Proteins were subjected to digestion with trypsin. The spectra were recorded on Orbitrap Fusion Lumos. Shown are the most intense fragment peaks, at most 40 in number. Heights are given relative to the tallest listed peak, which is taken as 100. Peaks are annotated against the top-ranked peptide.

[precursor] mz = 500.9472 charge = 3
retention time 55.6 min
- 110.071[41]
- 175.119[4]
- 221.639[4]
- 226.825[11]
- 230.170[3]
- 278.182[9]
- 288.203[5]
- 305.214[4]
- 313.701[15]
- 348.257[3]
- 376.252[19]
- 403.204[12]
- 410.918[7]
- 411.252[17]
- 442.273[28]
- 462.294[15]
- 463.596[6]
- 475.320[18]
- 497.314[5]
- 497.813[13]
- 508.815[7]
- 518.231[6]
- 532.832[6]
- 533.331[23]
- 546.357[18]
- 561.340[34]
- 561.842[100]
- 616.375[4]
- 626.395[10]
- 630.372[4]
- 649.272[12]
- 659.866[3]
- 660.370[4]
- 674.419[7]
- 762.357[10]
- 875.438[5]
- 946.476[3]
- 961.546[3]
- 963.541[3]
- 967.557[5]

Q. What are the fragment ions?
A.
175.119 y1 +R
403.204 y4 +GNG
518.231 y5 +D
649.272 y6 +M
762.357 y7 +I
875.438 y8 +I
946.476 y9 +A
442.273 b1 +[+304.2071]-H
221.639 b1^2
278.182 b2^2 +I
626.395 b3 +A
313.701 b3^2
110.071 immonium H
305.214 cleaved tag

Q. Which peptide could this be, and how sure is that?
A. [+304.2071]-HIAIIMDGNGR
Match probability: 99%